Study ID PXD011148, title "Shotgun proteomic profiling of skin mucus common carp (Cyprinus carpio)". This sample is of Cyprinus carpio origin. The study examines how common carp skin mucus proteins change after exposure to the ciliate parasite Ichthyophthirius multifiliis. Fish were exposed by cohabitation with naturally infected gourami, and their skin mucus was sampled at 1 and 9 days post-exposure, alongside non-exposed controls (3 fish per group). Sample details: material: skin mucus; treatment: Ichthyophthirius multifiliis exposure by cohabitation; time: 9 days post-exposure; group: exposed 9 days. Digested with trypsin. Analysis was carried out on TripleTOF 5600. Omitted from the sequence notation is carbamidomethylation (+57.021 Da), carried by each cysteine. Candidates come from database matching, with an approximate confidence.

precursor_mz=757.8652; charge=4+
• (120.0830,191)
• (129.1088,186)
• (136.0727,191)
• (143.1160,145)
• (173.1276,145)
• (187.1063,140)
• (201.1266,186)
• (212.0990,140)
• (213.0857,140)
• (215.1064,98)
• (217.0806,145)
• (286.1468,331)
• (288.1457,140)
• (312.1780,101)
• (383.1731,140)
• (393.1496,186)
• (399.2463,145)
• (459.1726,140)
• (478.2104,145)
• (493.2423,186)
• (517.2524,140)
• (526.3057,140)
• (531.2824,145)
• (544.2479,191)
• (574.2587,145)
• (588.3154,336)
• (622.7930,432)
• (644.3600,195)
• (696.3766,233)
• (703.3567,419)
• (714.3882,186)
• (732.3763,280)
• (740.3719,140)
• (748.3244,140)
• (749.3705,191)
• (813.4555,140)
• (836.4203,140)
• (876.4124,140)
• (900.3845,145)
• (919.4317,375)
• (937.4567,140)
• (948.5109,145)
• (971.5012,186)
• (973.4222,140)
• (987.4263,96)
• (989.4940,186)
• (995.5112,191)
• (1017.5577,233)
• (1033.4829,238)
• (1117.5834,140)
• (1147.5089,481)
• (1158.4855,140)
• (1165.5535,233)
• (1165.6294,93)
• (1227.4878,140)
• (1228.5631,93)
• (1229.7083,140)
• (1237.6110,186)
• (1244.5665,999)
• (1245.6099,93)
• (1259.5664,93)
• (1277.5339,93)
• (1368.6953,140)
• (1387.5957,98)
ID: GLDVEDIKFVINYDYPNNSEDYIHR
Probability correct: 90%
Modifications: none | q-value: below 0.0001 | Protein's organism: Cyprinus carpio
Peak labels: y10 = 1244.5665, y9 = 1147.5089, y10^2+ = 622.7930, y5 = 703.3567, y7 = 919.4317, y4 = 588.3154, y8 = 1033.4829, F immonium = 120.0830, b17-18^2+ = 989.4940, a2 = 143.1160, y9^2+ = 574.2587, y14^2+ = 900.3845, y9^3+ = 383.1731, int(DVED) = 459.1726, y2 = 312.1780